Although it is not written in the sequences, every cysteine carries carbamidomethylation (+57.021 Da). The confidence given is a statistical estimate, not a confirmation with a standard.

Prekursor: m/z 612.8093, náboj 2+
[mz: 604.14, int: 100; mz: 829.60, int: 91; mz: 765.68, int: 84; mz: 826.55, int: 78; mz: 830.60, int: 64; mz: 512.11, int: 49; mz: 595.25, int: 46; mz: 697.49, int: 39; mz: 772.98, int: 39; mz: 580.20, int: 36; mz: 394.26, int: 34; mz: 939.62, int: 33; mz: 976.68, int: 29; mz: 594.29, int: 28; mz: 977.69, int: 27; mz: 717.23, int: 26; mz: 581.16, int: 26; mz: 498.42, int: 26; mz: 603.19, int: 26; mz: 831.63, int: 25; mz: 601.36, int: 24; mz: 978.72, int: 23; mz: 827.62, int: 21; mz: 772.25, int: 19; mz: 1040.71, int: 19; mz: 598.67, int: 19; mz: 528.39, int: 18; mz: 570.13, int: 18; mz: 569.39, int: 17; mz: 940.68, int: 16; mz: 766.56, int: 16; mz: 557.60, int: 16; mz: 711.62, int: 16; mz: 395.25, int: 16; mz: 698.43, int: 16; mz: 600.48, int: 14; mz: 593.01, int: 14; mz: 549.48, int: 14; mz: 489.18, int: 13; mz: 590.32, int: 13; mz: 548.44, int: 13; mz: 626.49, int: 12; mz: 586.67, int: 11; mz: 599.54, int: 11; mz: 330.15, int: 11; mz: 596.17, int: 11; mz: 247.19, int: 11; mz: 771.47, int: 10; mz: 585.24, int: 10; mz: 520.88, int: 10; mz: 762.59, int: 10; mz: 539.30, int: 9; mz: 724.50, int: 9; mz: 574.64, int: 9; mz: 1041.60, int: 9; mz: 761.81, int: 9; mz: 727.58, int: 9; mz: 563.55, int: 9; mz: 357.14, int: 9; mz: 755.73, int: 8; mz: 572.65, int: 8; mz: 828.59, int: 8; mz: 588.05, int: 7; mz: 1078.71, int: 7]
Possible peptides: {"SPTLEAQYSTK": 0.99}
Modified residues: none
Chemical formula: C53H85N13O20
Calculated mass: 1223.6034 Da
Mass error: +0.5 ppm
Matched intensity: 29%
Cleavages seen: 8 of 10
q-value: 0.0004
Order not fixed by the main ion series: Y8-T10
Fragment assignments: y4 = 498.42, y9 2+ = 520.88, b5 = 528.39, y10 2+ = 569.39, p-H2O 2+ = 604.14, y5 = 626.49, y6 = 697.49, y6 13C = 698.43, b7 = 727.58, y7 = 826.55, y7 13C = 827.62, y8 = 939.62, y8 13C = 940.68, y9 = 1040.71, y9 13C = 1041.60, b10 = 1078.71

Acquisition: The sample derives from Selaginella moellendorffii. Sample conditions: run type: fraction series; material: green tissue; extract: native protein extract, size exclusion chromatography; fraction: SEC fraction 30. Protease: trypsin. Run on Orbitrap Fusion Lumos. Fragment m/z values are accurate only to about 0.5.